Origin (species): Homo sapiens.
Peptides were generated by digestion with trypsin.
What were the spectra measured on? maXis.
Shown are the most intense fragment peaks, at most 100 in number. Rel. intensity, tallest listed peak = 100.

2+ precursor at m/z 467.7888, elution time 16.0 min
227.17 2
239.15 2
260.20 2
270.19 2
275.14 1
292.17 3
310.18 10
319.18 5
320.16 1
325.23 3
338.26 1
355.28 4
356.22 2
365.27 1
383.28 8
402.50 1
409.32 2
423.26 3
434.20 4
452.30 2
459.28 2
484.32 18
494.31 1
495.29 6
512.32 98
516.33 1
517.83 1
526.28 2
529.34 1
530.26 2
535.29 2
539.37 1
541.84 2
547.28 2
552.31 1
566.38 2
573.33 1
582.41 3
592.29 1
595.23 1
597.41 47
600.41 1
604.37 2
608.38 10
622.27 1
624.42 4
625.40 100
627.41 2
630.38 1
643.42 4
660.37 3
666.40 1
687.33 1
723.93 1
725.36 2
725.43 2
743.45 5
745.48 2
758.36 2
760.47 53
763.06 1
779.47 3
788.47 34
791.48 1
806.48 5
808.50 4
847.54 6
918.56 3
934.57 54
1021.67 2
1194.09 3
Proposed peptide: RLIELYK
Assignment confidence: likely
Next best: -
Explained peaks: 625.40 b(5) | 512.32 b(4) | 934.57 precursor | 760.47 a(6) | 597.41 a(5) | 788.47 b(6) | 484.32 a(4) | 608.38 b(5)-17 | 310.18 y(2) | 383.28 b(3) | 495.29 b(4)-17 | 355.28 a(3) | 423.26 y(3) | 270.19 b(2) | 459.28 precursor-17^2 | 356.22 internal LIE | 494.31 b(4)-18 | 365.27 b(3)-18 | 552.31 y(4)